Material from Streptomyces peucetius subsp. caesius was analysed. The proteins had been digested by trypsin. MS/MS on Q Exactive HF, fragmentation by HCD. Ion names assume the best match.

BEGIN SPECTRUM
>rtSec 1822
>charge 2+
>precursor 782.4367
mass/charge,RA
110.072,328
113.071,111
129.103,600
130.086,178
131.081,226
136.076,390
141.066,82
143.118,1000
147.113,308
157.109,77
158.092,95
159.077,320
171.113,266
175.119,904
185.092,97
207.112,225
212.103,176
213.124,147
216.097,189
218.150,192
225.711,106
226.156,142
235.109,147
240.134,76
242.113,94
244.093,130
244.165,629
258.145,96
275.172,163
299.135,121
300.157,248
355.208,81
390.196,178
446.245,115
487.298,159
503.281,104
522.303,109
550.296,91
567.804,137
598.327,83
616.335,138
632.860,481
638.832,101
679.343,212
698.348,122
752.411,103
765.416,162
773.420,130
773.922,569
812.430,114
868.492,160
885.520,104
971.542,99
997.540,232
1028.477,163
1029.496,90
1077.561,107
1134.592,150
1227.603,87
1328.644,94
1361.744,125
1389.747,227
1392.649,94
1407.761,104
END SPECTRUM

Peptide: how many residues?
It has 13 residues.

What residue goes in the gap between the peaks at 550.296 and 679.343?
They sit 129.047 apart, and that matches glutamate (E) (residue mass 129.043).

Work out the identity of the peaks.
y1 at 175.119, y4 at 487.298, y5 at 616.335, y7 at 885.520, y10 2+ at 632.860, b2 at 171.113, b3 at 300.157, b5 at 550.296, b6 at 679.343, b9 at 1077.561, b11 2+ at 638.832, b12 at 1389.747, y1-H2O at 157.109, y1-NH3 at 158.092, y5-H2O at 598.327, y7-NH3 at 868.492, y8-NH3 at 997.540, y9-NH3 at 1134.592, y9-NH3 2+ at 567.804, a2 at 143.118, a5 at 522.303, a12 at 1361.744, p-H2O 2+ at 773.420, p-NH3 2+ at 773.922, immonium H at 110.072

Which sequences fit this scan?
{"VAELHEIREQALR": "high"}

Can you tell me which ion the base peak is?
That peak, m/z 143.118, is a2: the first 2 residues (VA), charge 1+, minus CO.